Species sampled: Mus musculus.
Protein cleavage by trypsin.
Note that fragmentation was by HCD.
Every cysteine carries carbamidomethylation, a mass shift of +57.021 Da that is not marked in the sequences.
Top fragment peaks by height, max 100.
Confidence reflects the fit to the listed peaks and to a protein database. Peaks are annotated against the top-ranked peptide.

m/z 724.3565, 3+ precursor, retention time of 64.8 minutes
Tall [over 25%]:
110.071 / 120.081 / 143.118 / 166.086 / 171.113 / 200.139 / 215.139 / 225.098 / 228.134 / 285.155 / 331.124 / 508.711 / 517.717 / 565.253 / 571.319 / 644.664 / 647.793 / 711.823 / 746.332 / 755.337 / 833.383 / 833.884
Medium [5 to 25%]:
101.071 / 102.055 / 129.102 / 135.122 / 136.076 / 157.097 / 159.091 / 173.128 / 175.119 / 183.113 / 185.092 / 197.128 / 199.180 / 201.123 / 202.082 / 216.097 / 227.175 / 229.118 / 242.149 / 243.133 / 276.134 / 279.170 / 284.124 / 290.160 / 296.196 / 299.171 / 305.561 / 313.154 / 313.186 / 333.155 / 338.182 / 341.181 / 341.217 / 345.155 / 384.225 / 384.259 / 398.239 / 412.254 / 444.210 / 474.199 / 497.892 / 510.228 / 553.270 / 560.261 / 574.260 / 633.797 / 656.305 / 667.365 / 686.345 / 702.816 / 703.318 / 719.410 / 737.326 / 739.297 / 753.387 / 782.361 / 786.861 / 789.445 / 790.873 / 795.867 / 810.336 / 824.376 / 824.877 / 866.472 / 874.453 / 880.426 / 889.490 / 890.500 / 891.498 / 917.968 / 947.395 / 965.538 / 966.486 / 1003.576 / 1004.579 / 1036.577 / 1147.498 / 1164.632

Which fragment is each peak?
y_1 = 166.09, y_2 = 279.17, b_2 = 225.10, b_3 = 338.18, b_5 = 510.23, b_7 = 739.30, b_8 = 810.34, b_9 = 947.40, b_9²⁺ = 474.20, b_10²⁺ = 517.72, b_11²⁺ = 574.26, b_12²⁺ = 647.79, b_13²⁺ = 711.82, b_14²⁺ = 755.34, b_16²⁺ = 833.38, b_10-H2O²⁺ = 508.71, b_11-H2O²⁺ = 565.25, b_13-H2O²⁺ = 702.82, b_14-H2O²⁺ = 746.33, b_15-H2O²⁺ = 795.87, b_16-H2O²⁺ = 824.38, b_16-NH3²⁺ = 824.88, int VG-CO = 129.10, int LG-CO = 143.12, int VG = 157.10, int LG = 171.11, int SL-CO = 173.13, int SL-H2O = 183.11, int IN-CO = 200.14, int SL = 201.12, int QS = 216.10, int IN = 228.13, int FQ = 276.13, int GIN = 285.16, int INI = 341.22, int VGIN = 384.23, int GINI = 398.24, immonium Q = 101.07, immonium H = 110.07, immonium F = 120.08, b_13-H2O²⁺ 13C = 703.32, b_16²⁺ 13C = 833.88

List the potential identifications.
HSLGDNDAHSIFQSVGINIF, almost certain, 99%